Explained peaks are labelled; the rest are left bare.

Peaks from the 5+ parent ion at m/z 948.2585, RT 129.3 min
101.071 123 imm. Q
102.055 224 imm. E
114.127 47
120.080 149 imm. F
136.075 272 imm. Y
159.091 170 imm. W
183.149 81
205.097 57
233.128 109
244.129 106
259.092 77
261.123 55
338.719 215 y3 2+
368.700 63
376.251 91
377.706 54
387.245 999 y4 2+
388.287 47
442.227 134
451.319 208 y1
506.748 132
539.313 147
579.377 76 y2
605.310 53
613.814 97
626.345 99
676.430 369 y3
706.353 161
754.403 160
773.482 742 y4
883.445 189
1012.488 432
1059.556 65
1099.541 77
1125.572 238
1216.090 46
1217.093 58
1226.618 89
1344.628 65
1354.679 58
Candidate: [TMTpro]-FLSTY[Phospho]DGAETLC[Carbamidomethyl]LEDIYTENVLEVWADVGM[Oxidation]AGPPQK[TMTpro] via the M+1 peak, possible; else [TMTpro]-FLSTYDGAETLC[Carbamidomethyl]LEDIY[Phospho]TENVLEVWADVGM[Oxidation]AGPPQK[TMTpro] via the M+1 peak, unlikely
Observed mass: 4736.256 Da (M+1 peak)

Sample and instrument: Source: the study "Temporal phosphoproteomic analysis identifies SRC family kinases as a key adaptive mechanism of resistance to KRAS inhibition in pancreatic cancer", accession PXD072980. Sample organism: Homo sapiens. The study asks how KRAS-mutant pancreatic cancer cells adapt to (K)RAS inhibitors, using temporal phosphotyrosine profiling after treatment of cell lines and patient-derived models. Treatment time points are multiplexed with TMT, so each run holds several conditions of one model. Recorded for this sample: strain: Panc 04.03; material: pancreatic cancer cells. Digest: trypsin. Which instrument and fragmentation? Orbitrap Exploris 480 and HCD.